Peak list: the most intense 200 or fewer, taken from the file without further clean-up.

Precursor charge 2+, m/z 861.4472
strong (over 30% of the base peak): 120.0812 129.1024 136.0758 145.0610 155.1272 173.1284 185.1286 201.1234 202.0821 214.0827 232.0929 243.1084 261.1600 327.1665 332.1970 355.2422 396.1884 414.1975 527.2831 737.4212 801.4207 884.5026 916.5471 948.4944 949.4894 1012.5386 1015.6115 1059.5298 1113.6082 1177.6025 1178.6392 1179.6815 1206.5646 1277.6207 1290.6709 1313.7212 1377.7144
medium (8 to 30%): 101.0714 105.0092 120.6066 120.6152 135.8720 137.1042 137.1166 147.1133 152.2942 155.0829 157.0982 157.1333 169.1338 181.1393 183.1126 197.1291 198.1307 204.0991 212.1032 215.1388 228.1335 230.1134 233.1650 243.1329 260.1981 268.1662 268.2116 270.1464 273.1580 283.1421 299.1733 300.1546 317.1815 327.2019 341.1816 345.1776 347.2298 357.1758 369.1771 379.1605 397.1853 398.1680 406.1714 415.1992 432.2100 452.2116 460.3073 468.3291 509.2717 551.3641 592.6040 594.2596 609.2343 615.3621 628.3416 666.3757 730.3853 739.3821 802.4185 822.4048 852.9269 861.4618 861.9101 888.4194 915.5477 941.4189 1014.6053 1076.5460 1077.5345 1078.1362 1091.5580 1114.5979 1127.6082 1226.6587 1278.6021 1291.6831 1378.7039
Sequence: SGSLSLTQFADM[Oxidation]ISLK[Label:13C(6)15N(2)] (confidence 99%)
Monoisotopic mass: 1720.8797 Da | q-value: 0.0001 | Neutral mass: 1720.880 Da | Order not shown by the fragments: S1-G2
Fragment annotation: 101.0714 [imm. Q], 120.0812 [imm. F], 137.1166 [y1-H2O], 145.0610 [b2], 155.1272 [y1], 204.0991 [a3], 214.0827 [b3-H2O], 232.0929 [b3], 268.2116 [y2], 317.1815 [a4], 327.1665 [b4-H2O], 345.1776 [b4], 355.2422 [y3], 414.1975 [b5-H2O], 415.1992 [b5-H2O 13C], 432.2100 [b5], 468.3291 [y4], 527.2831 [b6-H2O], 551.3641 [y5-CH4SO], 615.3621 [y5], 730.3853 [y6], 801.4207 [y7], 802.4185 [y7 13C], 852.9269 [prec-NH3^2], 884.5026 [y8-CH4SO], 948.4944 [y8], 949.4894 [y8 13C], 1059.5298 [y9-NH3], 1076.5460 [y9], 1113.6082 [y10-CH4SO], 1177.6025 [y10], 1290.6709 [y11], 1291.6831 [y11 13C], 1313.7212 [y12-CH4SO], 1377.7144 [y12]

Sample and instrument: The biological source of the sample is Homo sapiens. Experimental condition: strain: SNU-1; material: cells; health: stomach cancer; fraction: fraction 7. Protein cleavage by trypsin. Measured on Q Exactive (HCD).